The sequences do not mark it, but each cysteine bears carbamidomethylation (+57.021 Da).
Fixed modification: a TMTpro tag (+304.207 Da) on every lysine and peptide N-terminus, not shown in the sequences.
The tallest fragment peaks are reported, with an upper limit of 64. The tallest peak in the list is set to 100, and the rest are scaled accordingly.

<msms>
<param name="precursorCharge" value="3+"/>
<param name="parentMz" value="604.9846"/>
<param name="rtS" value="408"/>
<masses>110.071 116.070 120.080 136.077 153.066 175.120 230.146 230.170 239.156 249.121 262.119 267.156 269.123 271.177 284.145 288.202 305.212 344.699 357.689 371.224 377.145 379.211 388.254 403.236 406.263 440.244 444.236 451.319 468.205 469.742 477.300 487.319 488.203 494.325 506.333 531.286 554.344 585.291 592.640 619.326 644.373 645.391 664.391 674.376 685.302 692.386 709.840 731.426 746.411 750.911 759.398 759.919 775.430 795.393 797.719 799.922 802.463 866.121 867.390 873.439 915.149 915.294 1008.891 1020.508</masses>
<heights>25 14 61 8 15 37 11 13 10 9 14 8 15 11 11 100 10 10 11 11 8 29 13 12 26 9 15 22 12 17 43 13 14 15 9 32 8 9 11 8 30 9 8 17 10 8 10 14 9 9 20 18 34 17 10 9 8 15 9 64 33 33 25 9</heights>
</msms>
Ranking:
1. TAQSTFNDLQDLR [near certain]
Molecular formula: C71[13C]7H126N20[15N]2O27
Theoretical neutral mass: 1811.9338 Da
Error: -1.0 ppm
Explained intensity: 48%
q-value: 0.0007
Neutral mass: 1811.932 Da
Termini: one end was not made by the enzyme
Identified fragments:
* 120.080 = imm. F
* 175.120 = y1
* 249.121 = internal TF
* 262.119 = internal FN
* 271.177 = y2-NH3
* 288.202 = y2
* 305.212 = tag ion
* 377.145 = internal FND
* 403.236 = y3
* 406.263 = b1
* 477.300 = b2
* 531.286 = y4
* 644.373 = y5
* 664.391 = a4
* 674.376 = b4-H2O
* 692.386 = b4
* 759.398 = y6
* 775.430 = b5-H2O
* 873.439 = y7
* 1020.508 = y8

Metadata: The origin of the sample is Homo sapiens. Experimental condition: run type: fraction series; material: spinal cord tissue; extract: high-pH reversed-phase peptide fraction; fraction: 60. The protein sample was treated with trypsin for digestion. Measured on Orbitrap Astral (HCD).